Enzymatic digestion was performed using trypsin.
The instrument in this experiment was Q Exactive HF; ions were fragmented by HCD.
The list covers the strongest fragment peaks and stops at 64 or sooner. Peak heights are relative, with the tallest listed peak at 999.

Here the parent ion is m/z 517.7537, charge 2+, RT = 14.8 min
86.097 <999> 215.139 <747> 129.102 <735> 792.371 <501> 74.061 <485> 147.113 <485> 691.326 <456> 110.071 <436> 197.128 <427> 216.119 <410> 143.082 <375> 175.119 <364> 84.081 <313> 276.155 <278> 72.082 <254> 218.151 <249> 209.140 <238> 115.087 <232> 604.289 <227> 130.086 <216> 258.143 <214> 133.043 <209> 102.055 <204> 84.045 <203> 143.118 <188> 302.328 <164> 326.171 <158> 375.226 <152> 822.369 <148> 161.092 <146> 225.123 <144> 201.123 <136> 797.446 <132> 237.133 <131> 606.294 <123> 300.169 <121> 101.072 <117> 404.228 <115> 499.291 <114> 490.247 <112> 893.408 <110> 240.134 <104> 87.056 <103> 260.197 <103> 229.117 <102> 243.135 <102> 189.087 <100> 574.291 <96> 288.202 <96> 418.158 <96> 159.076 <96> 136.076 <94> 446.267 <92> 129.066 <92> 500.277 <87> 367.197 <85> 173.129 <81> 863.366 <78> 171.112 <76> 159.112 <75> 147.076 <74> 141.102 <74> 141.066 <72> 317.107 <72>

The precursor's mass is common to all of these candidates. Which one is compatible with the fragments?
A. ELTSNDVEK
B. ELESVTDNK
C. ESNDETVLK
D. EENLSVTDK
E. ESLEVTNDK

Answer: A
The matched b and y ions number 8 for A, 3 for B, 2 for C, 1 for D and 1 for E.

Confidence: secure
Labelled peaks:
immonium V: 72.082
immonium T: 74.061
immonium E-H2O: 84.045
immonium K-NH3: 84.081
immonium L/I: 86.097
immonium N: 87.056
a1: 102.055
y1-H2O: 129.102
y1-NH3: 130.086
y1: 147.113
a2: 215.139
b2-H2O: 225.123
b2: 243.135
y2-H2O: 258.143
y2: 276.155
int. SND: 317.107
b3-H2O: 326.171
y3: 375.226
int. TSND: 418.158
y4: 490.247
y5: 604.289
y6: 691.326
y7: 792.371